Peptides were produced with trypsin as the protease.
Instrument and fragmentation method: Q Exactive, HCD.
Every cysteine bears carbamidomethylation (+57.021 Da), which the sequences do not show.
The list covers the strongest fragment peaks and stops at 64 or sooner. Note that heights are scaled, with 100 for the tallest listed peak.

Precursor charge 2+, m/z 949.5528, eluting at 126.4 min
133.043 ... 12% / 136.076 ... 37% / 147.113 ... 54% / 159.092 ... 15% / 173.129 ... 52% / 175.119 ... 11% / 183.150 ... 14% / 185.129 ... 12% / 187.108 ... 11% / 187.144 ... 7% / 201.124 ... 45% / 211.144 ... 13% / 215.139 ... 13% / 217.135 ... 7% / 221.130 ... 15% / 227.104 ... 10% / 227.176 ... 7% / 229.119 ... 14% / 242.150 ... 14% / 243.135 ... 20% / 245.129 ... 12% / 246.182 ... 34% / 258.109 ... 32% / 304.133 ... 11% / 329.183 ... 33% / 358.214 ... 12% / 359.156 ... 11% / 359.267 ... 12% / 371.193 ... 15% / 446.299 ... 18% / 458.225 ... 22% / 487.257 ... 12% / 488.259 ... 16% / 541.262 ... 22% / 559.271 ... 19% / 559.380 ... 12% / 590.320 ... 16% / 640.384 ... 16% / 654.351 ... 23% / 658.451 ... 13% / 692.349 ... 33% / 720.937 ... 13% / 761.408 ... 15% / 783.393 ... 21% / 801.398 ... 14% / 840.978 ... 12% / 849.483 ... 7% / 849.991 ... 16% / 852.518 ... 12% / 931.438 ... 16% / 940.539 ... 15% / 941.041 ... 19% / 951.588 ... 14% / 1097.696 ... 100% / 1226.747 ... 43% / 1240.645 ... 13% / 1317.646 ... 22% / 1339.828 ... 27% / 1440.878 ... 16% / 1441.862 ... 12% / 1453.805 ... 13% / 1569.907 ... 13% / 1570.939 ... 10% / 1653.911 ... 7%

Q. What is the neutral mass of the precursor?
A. 1897.091 Da, the result of (m/z minus 1.00728) times 2.

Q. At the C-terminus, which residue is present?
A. K, that is, lysine.

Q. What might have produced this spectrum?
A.
* SLQETLEPVKDVLSLVK (very strong, 99%)

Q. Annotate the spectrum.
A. 147.113 = y1 +K; 246.182 = y2 +V; 359.267 = y3 +L; 446.299 = y4 +S; 559.380 = y5 +L; 658.451 = y6 +V; 1097.696 = y10; 1226.747 = y11 +E; 1339.828 = y12 +L; 1440.878 = y13 +T; 720.937 = y13 2+; 1569.907 = y14 +E; 849.483 = y15 2+ +Q; 201.124 = b2 +SL; 329.183 = b3 +Q; 458.225 = b4 +E; 559.271 = b5 +T; 801.398 = b7 +LE; 1240.645 = b11; 840.978 = y15-NH3 2+; 541.262 = b5-H2O; 654.351 = b6-H2O; 783.393 = b7-H2O; 761.408 = b14-H2O 2+; 173.129 = a2; 940.539 = prec-H2O 2+; 941.041 = prec-NH3 2+; 187.144 = TL-CO internal; 215.139 = TL internal; 227.104 = EP internal; 242.150 = LQ internal; 243.135 = LE internal; 258.109 = QE internal; 359.156 = QET internal; 371.193 = LQE internal